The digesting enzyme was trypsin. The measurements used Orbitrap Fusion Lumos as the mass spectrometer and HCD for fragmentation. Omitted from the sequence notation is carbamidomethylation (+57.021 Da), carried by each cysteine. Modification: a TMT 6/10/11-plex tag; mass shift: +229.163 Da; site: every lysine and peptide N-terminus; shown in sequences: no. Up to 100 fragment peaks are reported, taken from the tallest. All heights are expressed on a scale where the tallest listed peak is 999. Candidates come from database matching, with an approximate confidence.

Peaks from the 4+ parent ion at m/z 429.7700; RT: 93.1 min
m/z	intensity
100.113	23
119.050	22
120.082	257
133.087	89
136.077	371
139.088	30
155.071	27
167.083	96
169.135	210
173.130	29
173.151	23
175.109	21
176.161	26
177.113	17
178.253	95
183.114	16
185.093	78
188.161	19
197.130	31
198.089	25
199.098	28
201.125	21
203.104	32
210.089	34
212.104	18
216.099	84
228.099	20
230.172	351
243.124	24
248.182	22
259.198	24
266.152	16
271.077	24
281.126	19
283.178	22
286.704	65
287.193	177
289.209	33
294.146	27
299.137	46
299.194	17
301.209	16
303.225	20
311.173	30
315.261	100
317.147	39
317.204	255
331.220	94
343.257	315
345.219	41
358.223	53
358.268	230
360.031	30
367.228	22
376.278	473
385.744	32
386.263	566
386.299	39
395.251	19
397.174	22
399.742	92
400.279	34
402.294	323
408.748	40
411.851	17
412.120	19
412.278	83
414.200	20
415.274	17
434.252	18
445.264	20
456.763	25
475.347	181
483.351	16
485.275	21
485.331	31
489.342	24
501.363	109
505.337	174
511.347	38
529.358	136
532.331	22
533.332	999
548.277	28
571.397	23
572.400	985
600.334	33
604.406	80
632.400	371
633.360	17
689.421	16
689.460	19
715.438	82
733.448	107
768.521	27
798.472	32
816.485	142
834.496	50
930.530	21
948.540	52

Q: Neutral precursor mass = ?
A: Using (m/z − 1.00728) × 4, the mass is 1715.051 Da.

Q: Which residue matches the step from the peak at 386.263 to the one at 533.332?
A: The distance between the peaks is 147.069, which fits the residue mass of phenylalanine (F), 147.068.

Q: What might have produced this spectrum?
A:
1. GVFVTTNPVPVK 0.99

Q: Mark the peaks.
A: [(533.33, "b3"), (572.40, "y3"), (386.26, "b2"), (376.28, "y1"), (632.40, "b4"), (230.17, "tag ion"), (120.08, "imm F"), (358.27, "a2"), (169.14, "internal PV-CO"), (475.35, "y2"), (287.19, "b1"), (505.34, "a3"), (816.49, "b6-H2O"), (733.45, "b5"), (216.10, "internal TN"), (715.44, "y11++"), (604.41, "a4"), (185.09, "internal TT-H2O"), (286.70, "y3++"), (358.22, "y11++++"), (948.54, "b7"), (834.50, "b6"), (299.14, "internal TTN-H2O"), (317.15, "internal TTN"), (203.10, "internal TT"), (197.13, "internal PV"), (311.17, "internal NPV"), (173.13, "internal VT-CO"), (768.52, "y5"), (198.09, "internal TN-H2O"), (259.20, "a1"), (201.13, "internal VT"), (930.53, "b7-H2O"), (175.11, "internal TT-CO"), (414.20, "internal TTNP"), (212.10, "internal NP"), (183.11, "internal VT-H2O")]